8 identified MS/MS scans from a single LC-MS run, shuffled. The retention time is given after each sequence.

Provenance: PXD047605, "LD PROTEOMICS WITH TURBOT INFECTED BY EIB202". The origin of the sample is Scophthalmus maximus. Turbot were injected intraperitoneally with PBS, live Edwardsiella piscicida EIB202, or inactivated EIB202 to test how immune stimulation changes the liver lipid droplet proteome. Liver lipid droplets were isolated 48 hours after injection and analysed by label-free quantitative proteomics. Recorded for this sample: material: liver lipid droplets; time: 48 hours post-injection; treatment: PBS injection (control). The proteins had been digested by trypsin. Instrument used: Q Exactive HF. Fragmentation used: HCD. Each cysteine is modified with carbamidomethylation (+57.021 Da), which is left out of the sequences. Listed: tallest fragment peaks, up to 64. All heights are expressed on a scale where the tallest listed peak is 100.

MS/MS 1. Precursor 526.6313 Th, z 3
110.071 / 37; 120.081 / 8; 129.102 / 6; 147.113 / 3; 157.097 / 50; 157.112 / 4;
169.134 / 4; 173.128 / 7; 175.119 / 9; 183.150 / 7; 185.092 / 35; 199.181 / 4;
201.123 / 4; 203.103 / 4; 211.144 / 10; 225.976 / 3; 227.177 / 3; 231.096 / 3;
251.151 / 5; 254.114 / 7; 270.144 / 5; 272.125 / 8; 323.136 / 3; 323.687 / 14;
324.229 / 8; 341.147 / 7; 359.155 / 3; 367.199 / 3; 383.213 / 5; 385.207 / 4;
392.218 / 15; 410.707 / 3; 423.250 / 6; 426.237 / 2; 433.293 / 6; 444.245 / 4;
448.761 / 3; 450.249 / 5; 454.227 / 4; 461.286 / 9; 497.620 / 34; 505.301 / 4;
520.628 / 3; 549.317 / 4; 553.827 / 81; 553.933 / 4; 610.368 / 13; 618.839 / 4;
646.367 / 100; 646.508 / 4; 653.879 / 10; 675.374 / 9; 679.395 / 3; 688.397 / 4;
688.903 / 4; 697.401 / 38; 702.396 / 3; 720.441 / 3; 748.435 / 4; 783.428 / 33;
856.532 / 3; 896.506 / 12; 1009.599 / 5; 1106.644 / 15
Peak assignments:
- imm. H, 110.07
- imm. F, 120.08
- a2, 157.10
- internal SL-CO, 173.13
- y1, 175.12
- internal LP-CO, 183.15
- b2, 185.09
- internal LL-CO, 199.18
- internal SL, 201.12
- internal LP, 211.14
- internal LL, 227.18
- internal LH, 251.15
- b3-H2O, 254.11
- b3, 272.13
- y5++, 323.69
- internal LPL, 324.23
- b4-H2O, 341.15
- b4, 359.16
- internal PSSL, 385.21
- y6++, 392.22
- y7++, 448.76
- y3, 450.25
- b5-H2O, 454.23
- internal PLLH, 461.29
- y13+++, 497.62
- y8++, 505.30
- p-H2O+++, 520.63
- y4, 549.32
- y9++, 553.83
- y10++, 610.37
- y5, 646.37
- y11++, 653.88
- y12-H2O++, 688.40
- y12-H2O++ isotope, 688.90
- y12++, 697.40
- b13++, 702.40
- y6, 783.43
- y7, 896.51
- y8, 1009.60
- y9, 1106.64
Call: SPSSLPLLHPVFQR, probability 0.99
RT (min): 49.8

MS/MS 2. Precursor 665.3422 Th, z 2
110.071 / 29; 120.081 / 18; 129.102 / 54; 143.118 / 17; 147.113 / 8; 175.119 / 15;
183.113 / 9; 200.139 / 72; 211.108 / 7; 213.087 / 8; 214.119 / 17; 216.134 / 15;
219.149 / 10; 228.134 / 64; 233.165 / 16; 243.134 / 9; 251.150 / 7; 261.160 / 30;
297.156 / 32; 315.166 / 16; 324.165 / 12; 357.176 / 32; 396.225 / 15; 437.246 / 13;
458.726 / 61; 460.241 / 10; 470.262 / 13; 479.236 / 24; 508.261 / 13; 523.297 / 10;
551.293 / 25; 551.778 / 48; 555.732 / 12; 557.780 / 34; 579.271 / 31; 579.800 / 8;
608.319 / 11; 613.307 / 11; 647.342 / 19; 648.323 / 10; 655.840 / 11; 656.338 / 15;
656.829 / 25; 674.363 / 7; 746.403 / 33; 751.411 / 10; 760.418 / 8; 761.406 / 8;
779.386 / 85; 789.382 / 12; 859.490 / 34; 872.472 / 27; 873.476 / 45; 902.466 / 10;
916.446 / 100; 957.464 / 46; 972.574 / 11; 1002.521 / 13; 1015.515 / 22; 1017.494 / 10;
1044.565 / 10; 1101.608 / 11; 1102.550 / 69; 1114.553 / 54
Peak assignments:
- imm. H, 110.07
- imm. F, 120.08
- y1, 175.12
- a2, 200.14
- b2-NH3, 211.11
- b2, 228.13
- internal HL, 251.15
- b3-H2O, 297.16
- b3, 315.17
- internal SVH, 324.17
- b4-H2O, 396.23
- y7++, 458.73
- y8++, 508.26
- a5, 523.30
- b5, 551.29
- y9++, 551.78
- y4, 579.27
- y10++, 608.32
- p-H2O++, 656.34
- p-NH3++, 656.83
- b7, 751.41
- y6, 779.39
- y7, 916.45
- y8, 1015.52
- y9, 1102.55
Call: NISVHLSPCFR, probability 0.99
RT (min): 32.4

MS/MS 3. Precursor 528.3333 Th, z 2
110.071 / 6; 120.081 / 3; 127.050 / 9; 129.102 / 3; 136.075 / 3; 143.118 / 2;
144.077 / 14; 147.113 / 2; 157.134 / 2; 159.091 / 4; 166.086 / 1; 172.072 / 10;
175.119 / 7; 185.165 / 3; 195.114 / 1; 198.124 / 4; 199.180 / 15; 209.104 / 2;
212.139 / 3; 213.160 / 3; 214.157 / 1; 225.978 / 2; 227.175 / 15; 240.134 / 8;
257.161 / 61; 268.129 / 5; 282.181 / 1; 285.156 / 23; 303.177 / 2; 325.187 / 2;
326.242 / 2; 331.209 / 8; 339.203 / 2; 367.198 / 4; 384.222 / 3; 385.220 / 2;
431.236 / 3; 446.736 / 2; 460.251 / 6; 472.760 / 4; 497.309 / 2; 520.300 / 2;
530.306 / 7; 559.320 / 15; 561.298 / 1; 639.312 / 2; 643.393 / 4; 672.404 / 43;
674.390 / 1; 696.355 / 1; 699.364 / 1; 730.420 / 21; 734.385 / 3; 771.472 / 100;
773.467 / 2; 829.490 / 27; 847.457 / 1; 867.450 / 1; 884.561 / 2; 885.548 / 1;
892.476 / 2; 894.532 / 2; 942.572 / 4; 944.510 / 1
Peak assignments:
- y1, 175.12
- a2, 199.18
- b2, 227.18
- internal VQG, 285.16
- y3, 303.18
- b3, 326.24
- y4, 431.24
- y5, 530.31
- y6, 643.39
- y7, 730.42
- y8, 829.49
- y9, 942.57
Call: ILVSLVQGAR, probability 0.99
RT (min): 39.4

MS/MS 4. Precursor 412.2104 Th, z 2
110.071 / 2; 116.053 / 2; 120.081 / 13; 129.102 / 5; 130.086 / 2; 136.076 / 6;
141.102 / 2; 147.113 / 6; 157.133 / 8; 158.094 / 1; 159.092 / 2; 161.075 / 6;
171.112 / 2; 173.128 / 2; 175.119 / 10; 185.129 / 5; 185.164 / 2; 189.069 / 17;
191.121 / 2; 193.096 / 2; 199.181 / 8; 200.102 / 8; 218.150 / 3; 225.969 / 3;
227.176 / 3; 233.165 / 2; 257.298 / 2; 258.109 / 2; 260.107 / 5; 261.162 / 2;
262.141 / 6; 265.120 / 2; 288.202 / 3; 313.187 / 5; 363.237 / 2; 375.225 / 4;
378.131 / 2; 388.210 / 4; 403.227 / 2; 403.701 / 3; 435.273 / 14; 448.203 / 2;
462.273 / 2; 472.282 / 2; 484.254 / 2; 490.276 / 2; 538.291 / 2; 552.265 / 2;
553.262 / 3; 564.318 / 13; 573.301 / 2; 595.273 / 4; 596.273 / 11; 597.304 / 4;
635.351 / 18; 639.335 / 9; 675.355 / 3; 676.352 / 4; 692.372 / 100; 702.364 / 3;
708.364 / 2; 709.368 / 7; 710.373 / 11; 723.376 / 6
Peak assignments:
- imm. F, 120.08
- y1-NH3, 158.09
- a2, 161.08
- y1, 175.12
- b2, 189.07
- internal GAE, 258.11
- b3, 260.11
- y2, 288.20
- p-NH3++, 403.70
- y3, 435.27
- y4, 564.32
- y5, 635.35
- y6, 692.37
Call: MGAEFLR, probability 0.99
RT (min): 24.7

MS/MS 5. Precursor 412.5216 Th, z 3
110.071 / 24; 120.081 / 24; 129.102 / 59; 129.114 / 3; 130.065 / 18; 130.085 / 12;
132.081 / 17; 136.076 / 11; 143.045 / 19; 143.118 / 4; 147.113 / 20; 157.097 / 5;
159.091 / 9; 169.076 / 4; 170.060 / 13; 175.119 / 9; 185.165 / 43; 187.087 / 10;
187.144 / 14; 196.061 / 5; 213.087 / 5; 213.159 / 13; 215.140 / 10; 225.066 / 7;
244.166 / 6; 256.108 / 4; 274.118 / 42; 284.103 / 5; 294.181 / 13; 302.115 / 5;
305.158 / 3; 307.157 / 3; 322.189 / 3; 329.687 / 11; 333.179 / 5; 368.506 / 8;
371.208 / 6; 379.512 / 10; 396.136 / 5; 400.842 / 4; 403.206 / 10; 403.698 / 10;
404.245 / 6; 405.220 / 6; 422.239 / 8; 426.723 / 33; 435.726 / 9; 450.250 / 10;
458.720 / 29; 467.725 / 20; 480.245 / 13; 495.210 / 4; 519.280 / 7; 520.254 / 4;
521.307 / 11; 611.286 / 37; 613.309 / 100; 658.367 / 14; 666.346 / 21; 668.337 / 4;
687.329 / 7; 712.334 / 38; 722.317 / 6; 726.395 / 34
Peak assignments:
- imm. H, 110.07
- imm. F, 120.08
- y1-H2O, 129.10
- y1-NH3, 130.09
- y1, 147.11
- imm. W, 159.09
- a2, 274.12
- b2-H2O, 284.10
- y2, 294.18
- b2, 302.12
- y5++, 329.69
- y6-CH4SO++, 371.21
- y6++, 403.21
- y3, 422.24
- y7-CH4SO++, 435.73
- y7-H2O++, 458.72
- y7++, 467.73
- y4, 521.31
- y5, 658.37
Call: DWEM[+15.9949]HVQFK, probability 0.99
RT (min): 23.4

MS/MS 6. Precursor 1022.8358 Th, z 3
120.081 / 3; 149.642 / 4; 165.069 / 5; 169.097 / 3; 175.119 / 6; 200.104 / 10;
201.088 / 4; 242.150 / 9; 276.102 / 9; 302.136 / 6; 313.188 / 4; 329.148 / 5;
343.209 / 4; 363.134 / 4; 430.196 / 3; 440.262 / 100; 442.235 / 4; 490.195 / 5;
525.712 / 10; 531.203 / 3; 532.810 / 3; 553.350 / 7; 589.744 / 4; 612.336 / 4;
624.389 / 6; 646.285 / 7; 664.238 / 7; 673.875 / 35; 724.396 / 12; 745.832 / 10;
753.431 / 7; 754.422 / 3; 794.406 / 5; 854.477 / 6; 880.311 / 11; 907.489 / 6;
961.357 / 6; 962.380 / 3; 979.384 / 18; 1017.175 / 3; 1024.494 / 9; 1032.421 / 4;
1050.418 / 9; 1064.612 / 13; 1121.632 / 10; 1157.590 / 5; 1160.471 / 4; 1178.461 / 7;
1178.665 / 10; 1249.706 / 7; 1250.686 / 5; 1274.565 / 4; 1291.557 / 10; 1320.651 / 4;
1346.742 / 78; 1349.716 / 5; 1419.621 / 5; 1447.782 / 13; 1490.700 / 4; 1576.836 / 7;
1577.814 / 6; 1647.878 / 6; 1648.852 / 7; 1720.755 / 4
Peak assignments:
- internal PA, 169.10
- y1, 175.12
- internal AQ, 200.10
- internal AE, 201.09
- internal QL, 242.15
- b2, 276.10
- internal AET, 302.14
- internal AQL, 313.19
- internal QAE, 329.15
- y3, 343.21
- b3, 363.13
- internal QAET, 430.20
- y4, 440.26
- b4-H2O, 531.20
- y10++, 532.81
- y5, 553.35
- y6, 624.39
- b5, 664.24
- y14++, 673.88
- y15++, 724.40
- y7, 753.43
- y8, 854.48
- b7, 880.31
- b8-H2O, 961.36
- b8, 979.38
- p-NH3+++, 1017.18
- b9-H2O, 1032.42
- b9, 1050.42
- y10, 1064.61
- y11, 1121.63
- b10-H2O, 1160.47
- b10, 1178.46
- y12, 1178.67
- y13, 1249.71
- b11, 1291.56
- y14, 1346.74
- b12, 1419.62
- y15, 1447.78
- y16, 1576.84
- y17, 1647.88
- b15, 1720.76
Call: M[+15.9949]QSWDSEVAQLQAETPAGGPLTEALPPAR, probability 0.99
RT (min): 67.5

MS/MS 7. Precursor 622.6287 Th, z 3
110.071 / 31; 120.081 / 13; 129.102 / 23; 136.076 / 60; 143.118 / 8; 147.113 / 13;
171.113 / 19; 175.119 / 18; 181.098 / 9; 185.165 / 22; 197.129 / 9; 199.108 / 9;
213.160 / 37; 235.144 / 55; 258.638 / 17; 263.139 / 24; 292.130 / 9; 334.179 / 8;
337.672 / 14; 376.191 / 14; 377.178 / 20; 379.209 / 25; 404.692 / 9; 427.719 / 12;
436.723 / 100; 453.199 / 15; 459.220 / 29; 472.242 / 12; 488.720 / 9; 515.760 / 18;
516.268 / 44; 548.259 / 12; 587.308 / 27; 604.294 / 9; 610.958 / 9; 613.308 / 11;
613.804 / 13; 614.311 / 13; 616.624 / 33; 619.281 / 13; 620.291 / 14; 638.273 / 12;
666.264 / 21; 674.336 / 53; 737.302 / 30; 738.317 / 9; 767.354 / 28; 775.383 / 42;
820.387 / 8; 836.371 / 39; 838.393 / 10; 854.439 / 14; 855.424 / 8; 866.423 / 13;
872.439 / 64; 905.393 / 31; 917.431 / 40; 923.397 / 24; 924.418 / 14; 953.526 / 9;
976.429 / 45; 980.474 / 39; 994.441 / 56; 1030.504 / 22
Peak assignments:
- imm. H, 110.07
- imm. F, 120.08
- internal AV-CO, 143.12
- internal AV, 171.11
- y1, 175.12
- internal PT-H2O, 181.10
- a2, 197.13
- internal PT, 199.11
- y4++, 258.64
- y6++, 337.67
- y3, 379.21
- y8-H2O++, 427.72
- y8++, 436.72
- b9-H2O++, 453.20
- y9++, 472.24
- b10-H2O++, 488.72
- y10++, 515.76
- y4, 516.27
- y5, 587.31
- p-H2O+++, 616.62
- a6, 638.27
- b6, 666.26
- y6, 674.34
- b7, 737.30
- y7, 775.38
- b8, 836.37
- y8, 872.44
- b9-H2O, 905.39
- b9, 923.40
- b10-H2O, 976.43
- b10, 994.44
- y10, 1030.50
Call: [-17.0265]-QLSCGHAVSAPTSAHFGR, probability 0.99
Probably mixed in: VYNVYDIDNK (2+, m/z 621.80): y1 147.11, b2 263.14, y5 604.29, y6 767.35, y7 866.42, y8 980.47
RT (min): 24.5

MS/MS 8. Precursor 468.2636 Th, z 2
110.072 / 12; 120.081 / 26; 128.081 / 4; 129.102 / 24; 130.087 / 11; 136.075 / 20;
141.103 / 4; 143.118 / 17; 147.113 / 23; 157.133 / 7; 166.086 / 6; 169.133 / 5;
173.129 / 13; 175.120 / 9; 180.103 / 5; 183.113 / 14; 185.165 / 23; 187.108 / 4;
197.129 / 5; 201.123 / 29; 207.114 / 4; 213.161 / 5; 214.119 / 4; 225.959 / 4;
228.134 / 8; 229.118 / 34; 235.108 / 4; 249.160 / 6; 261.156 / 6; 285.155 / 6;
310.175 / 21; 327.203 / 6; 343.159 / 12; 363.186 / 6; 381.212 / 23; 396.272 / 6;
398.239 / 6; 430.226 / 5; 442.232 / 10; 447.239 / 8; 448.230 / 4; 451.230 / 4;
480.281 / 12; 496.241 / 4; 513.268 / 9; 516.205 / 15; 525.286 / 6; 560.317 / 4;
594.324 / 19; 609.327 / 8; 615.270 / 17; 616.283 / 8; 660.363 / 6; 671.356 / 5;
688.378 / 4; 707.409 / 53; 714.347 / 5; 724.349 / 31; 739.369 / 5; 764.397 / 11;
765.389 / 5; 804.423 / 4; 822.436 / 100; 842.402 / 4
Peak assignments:
- y1-H2O, 129.10
- y1-NH3, 130.09
- imm. Y, 136.08
- y1, 147.11
- a2, 201.12
- internal AY-CO, 207.11
- internal NV, 214.12
- internal LN, 228.13
- b2, 229.12
- internal AY, 235.11
- internal NVA, 285.16
- y2, 310.18
- internal LNV, 327.20
- internal DLN, 343.16
- y3, 381.21
- internal LNVA, 398.24
- internal DLNV, 442.23
- y4, 480.28
- y5, 594.32
- b6-NH3, 609.33
- y6, 707.41
- y7-H2O, 804.42
- y7, 822.44
Call: IDLNVAYK, probability 0.99
RT (min): 29.5